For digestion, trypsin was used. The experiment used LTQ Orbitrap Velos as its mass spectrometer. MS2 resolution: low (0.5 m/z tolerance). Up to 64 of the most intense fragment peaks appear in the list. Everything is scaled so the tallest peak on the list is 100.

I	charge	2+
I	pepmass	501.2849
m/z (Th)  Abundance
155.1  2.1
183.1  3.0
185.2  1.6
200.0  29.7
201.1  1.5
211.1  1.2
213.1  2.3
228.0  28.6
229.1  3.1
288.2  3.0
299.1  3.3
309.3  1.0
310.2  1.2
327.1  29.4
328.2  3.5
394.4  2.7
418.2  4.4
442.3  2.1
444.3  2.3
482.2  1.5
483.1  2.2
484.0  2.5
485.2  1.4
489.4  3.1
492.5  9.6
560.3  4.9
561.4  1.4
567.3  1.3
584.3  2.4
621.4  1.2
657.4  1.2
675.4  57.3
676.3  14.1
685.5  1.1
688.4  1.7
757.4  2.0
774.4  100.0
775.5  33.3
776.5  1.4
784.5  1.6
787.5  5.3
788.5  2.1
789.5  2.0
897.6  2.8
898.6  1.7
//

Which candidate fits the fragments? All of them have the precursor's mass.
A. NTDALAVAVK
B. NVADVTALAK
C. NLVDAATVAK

C, sequence NLVDAATVAK. b and y ions with a match: 2 for A, 4 for B and 12 for C.

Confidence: confident, 99%
Interpreted peaks: 774.4 = y8 | 675.4 = y7 | 775.5 = y8 13C | 200.0 = a2 or y2-H2O | 327.1 = b3 | 228.0 = b2 | 676.3 = y7 13C | 492.5 = precursor-H2O++ | 560.3 = y6 | 418.2 = y4 | 489.4 = y5 | 584.3 = b6 | 444.3 = y9++ | 442.3 = b4 | 784.5 = b8 | 561.4 = y6 13C | 310.2 = b3-NH3